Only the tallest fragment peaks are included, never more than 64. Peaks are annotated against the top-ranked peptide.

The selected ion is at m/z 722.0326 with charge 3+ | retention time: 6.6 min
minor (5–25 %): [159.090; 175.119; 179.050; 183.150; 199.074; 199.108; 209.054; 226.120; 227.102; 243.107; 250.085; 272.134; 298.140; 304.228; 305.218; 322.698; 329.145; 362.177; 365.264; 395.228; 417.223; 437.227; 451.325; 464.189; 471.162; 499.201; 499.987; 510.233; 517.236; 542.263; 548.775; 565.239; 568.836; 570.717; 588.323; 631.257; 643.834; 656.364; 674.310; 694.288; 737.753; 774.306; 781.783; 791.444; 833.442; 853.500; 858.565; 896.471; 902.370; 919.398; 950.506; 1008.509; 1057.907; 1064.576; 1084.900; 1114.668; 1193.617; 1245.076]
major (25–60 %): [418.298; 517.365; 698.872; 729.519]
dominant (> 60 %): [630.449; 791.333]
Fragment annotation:
- y1, 175.12
- internal-PE-CO, 199.11
- internal-PE, 227.10
- internal-NQ, 243.11
- b1, 418.30
- y3, 464.19
- b2, 517.37
- y4, 565.24
- b3, 630.45
- y5, 694.29
- b4, 729.52
- y6-NH3, 774.31
- y6, 791.33
- b5, 858.57
- y7-NH3, 902.37
- y7, 919.40
Peptide candidates:
  [TMTpro]-LVIVESADNQPETC[Carbamidomethyl]ER: 99%
Mods: a TMTpro tag on the N-terminus and carbamidomethylation on C14
Mass error: -2.0 ppm
Protein: Ankyrin-2 (ANK2, Q01484)
Residues: 3846-3861
Measured neutral mass: 2163.076 Da
Termini: one end was not made by the enzyme
Order not fixed by the main ion series: S6-N9, C14-E15

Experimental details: Species of origin: Homo sapiens. Experimental condition: run type: fraction series; material: spinal cord tissue; extract: high-pH reversed-phase peptide fraction; fraction: 60. The proteins underwent trypsin digestion. Instrument: Orbitrap Astral (fragmentation by HCD).